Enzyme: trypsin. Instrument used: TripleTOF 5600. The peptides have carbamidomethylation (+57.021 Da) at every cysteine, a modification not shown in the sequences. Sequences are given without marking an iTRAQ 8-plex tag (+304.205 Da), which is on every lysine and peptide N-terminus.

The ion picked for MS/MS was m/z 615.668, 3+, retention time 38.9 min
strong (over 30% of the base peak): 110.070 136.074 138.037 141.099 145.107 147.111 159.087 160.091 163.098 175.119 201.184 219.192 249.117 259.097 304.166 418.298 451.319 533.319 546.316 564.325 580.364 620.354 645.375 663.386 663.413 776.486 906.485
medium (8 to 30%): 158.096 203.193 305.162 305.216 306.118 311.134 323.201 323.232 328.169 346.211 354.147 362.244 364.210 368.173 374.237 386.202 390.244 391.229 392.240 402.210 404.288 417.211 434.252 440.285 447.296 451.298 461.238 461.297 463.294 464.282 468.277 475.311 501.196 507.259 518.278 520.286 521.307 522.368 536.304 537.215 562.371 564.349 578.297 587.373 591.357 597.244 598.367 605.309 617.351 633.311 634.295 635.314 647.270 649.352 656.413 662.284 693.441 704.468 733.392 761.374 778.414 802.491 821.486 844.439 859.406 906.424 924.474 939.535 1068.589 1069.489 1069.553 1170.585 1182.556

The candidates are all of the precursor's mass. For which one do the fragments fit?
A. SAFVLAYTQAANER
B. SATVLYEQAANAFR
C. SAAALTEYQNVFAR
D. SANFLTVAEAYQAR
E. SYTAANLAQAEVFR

Answer: B, SATVLYEQAANAFR. Count of matched b and y ions: 3 for A, 11 for B, 2 for C, 2 for D and 2 for E.

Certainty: 99%
Fragment matches: {"136.07": "immonium Y", "158.10": "y1-NH3", "175.12": "y1", "305.16": "y2-NH3", "392.24": "b1", "507.26": "y4", "546.32": "b3-H2O", "564.33": "b3", "578.30": "y5", "645.38": "b4-H2O", "649.35": "y6", "663.39": "b4", "776.49": "b5", "906.42": "y8", "939.54": "b6", "1068.59": "b7", "1069.49": "y9", "1182.56": "y10"}